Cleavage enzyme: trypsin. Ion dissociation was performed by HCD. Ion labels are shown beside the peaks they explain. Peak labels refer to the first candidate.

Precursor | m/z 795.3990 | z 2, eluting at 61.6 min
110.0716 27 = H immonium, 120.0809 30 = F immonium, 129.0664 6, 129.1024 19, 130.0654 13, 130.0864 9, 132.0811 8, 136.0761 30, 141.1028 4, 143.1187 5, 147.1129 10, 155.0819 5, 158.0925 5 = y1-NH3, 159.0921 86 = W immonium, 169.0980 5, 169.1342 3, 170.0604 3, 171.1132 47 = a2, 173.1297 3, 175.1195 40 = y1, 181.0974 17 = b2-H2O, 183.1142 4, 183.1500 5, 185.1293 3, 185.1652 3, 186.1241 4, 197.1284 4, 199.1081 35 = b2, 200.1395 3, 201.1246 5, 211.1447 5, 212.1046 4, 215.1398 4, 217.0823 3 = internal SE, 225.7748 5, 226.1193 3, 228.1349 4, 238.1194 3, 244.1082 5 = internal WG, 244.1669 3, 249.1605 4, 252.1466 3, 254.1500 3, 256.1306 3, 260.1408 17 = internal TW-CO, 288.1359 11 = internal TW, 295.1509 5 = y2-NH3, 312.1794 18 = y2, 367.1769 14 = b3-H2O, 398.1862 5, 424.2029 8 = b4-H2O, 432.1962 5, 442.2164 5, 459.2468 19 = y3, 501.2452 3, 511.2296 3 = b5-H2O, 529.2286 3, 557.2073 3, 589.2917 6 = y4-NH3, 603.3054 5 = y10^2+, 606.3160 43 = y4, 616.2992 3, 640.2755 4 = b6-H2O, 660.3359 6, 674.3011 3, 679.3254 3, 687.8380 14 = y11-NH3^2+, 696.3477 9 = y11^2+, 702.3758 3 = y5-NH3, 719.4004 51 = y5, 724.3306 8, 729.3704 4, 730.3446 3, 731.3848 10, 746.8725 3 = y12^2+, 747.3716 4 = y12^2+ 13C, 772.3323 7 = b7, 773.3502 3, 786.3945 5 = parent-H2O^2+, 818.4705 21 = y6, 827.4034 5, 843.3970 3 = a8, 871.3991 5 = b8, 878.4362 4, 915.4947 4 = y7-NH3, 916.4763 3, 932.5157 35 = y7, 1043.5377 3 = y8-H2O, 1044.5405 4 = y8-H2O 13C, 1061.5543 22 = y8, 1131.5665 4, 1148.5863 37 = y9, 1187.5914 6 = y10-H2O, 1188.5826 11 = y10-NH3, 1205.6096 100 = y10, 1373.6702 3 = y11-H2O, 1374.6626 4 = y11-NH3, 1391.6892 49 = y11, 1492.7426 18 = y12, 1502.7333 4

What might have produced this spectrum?
PTWGSENVIFFHR (99%)

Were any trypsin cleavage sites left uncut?
It has none.

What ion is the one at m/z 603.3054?
At m/z 603.3054 the ion is y10^2+, which denotes the last 10 residues (GSENVIFFHR), charge 2+.

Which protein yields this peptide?
Dipeptidylpeptidase IV N-terminal domain-containing protein (CFC21_106416, A0A9R1MDZ2), residues 303 to 315.